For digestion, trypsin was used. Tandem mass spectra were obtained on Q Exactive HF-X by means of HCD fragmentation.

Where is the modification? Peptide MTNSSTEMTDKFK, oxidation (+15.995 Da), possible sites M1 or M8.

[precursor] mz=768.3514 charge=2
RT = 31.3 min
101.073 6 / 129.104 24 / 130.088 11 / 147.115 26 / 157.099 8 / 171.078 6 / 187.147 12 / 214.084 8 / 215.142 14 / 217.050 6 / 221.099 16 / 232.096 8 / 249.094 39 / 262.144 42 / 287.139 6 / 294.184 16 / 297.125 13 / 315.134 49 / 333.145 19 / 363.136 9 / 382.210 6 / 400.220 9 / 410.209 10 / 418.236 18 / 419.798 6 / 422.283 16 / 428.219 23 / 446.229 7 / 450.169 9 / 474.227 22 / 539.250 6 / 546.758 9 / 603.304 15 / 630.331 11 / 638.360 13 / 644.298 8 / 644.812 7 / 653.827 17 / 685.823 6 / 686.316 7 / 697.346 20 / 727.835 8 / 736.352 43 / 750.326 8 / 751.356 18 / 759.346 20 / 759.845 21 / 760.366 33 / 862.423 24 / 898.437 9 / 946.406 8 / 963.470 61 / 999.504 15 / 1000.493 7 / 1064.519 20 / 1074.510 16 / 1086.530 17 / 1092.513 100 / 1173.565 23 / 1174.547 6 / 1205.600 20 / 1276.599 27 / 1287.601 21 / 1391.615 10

There is a fit between b2 at 249.094, y10 at 1173.565 and y11 at 1287.601 and M1, and none between b2 at 249.094, y10 at 1173.565 and y11 at 1287.601 and M8. M[Oxidation]TNSSTEMTDKFK, with M1 as the site.

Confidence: high
What each peak is:
147.115  y1
294.184  y2
422.283  y3
638.360  y5
898.437  y7
999.504  y8
1086.530  y9
1173.565  y10
1287.601  y11
644.298  y11++
249.094  b2
363.136  b3
450.169  b4
129.104  y1-H2O
130.088  y1-NH3
685.823  y12-H2O++
686.316  y12-NH3++
221.099  a2
736.352  p-CH4SO++
759.346  p-H2O++
759.845  p-NH3++